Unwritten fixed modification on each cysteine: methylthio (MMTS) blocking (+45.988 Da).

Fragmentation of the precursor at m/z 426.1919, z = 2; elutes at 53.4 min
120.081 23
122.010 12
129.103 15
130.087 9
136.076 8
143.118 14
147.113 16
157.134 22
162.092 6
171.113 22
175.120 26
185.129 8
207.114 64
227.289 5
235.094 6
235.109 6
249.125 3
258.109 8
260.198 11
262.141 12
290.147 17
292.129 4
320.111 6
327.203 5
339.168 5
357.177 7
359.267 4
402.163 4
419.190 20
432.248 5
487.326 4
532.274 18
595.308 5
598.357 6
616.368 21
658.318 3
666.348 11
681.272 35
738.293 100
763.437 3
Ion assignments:
143.118 a2
171.113 b2
175.120 y1
290.147 y2
320.111 b3
402.163 y3-NH3
419.190 y3
532.274 y4
681.272 y5
738.293 y6
Candidates:
  LGCIEDR 99%
Modified residues: only the fixed ones
Elemental formula: C33H58N10O12S2
Precursor mass error: +1.8 ppm
Explained intensity: 45%
Bonds covered: 6 of 6
Precursor neutral mass: 850.369 Da
Order taken from the database: none

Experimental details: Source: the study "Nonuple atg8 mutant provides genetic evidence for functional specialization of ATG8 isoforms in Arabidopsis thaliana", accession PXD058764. Origin (species): Arabidopsis thaliana. Experimental condition: strain: Col-0; material: seedlings, 7-day-old; extract: streptavidin pull-down of biotinylated proteins, on-bead trypsin digest. Cleaved with trypsin. Instrument = Orbitrap Exploris 480; fragmentation = HCD.